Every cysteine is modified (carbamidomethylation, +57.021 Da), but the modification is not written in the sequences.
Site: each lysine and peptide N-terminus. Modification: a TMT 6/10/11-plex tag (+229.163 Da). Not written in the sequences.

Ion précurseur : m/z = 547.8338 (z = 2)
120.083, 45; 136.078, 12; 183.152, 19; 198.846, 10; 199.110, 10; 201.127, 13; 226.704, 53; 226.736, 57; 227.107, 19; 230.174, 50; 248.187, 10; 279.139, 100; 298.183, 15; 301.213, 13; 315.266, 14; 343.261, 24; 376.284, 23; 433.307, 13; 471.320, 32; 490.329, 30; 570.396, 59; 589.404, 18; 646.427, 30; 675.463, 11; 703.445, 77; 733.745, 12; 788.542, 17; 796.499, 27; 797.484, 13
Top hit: IFVGGLPY
Confidence in the match: 0.99
Modifications: only the fixed ones
Bonds covered: 6 of 7
Precursor neutral mass: 1093.653 Da
Order taken from the database: P7-Y8
Peak labels:
120.083, 45 immonium F; 136.078, 12 immonium Y; 183.152, 19 unknown; 198.846, 10 unknown; 199.110, 10 unknown; 201.127, 13 unknown; 226.704, 53 unknown; 226.736, 57 unknown; 227.107, 19 unknown; 230.174, 50 tag ion; 248.187, 10 unknown; 279.139, 100 y2+; 298.183, 15 unknown; 301.213, 13 unknown; 315.266, 14 a1+; 343.261, 24 b1+; 376.284, 23 unknown; 433.307, 13 unknown; 471.320, 32 unknown; 490.329, 30 b2+; 570.396, 59 unknown; 589.404, 18 b3+; 646.427, 30 b4+; 675.463, 11 unknown; 703.445, 77 b5+; 733.745, 12 unknown; 788.542, 17 unknown; 796.499, 27 unknown; 797.484, 13 unknown

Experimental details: This sample is of Arabidopsis thaliana origin. Recorded for this sample: material: whole seedlings. Protease: trypsin. Instrument: Q Exactive, HCD.